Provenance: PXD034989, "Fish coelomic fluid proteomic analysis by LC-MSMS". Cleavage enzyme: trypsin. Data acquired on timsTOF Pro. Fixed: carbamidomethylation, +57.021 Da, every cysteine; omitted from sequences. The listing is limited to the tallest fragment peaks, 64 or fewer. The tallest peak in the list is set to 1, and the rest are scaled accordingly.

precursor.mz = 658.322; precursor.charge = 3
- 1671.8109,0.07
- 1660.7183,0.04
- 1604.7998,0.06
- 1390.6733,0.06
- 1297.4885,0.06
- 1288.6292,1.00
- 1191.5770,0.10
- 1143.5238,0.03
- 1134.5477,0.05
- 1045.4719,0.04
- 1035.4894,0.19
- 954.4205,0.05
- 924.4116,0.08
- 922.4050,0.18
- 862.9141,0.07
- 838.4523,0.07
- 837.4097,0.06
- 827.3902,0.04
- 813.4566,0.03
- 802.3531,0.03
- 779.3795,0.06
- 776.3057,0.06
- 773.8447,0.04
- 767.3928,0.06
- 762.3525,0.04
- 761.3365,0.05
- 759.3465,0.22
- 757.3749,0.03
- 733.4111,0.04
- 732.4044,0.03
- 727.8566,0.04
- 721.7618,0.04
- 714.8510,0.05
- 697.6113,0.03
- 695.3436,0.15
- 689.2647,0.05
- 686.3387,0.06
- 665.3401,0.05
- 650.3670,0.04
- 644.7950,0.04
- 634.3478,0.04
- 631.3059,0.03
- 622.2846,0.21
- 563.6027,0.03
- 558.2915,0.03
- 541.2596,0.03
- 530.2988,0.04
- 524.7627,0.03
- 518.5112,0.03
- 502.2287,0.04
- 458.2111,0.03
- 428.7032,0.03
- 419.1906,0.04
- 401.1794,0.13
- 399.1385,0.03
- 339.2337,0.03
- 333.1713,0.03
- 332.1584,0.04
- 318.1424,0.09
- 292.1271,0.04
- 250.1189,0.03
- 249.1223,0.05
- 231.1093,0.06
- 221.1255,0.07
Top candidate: FTSFTTPGVIYHCDLSK (firm, 99%)
Chemical formula: C90H133N21O27S
Calculated monoisotopic mass: 1971.9400 Da
Bond coverage: 9 of 16
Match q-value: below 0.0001
Interpreted peaks: y5+ = 622.2846, y6+ +H = 759.3465, y7+ +Y = 922.4050, y8+ +I = 1035.4894, y9+ +V = 1134.5477, y10+ +G = 1191.5770, y11+ +P = 1288.6292, y12++ +T = 695.3436, y15++ +SFT = 862.9141, b2+ +FT = 249.1223, y12-H2O++ = 686.3387, b2-H2O+ = 231.1093, b3-H2O+ = 318.1424, a2+ = 221.1255, PGVIY internal = 530.2988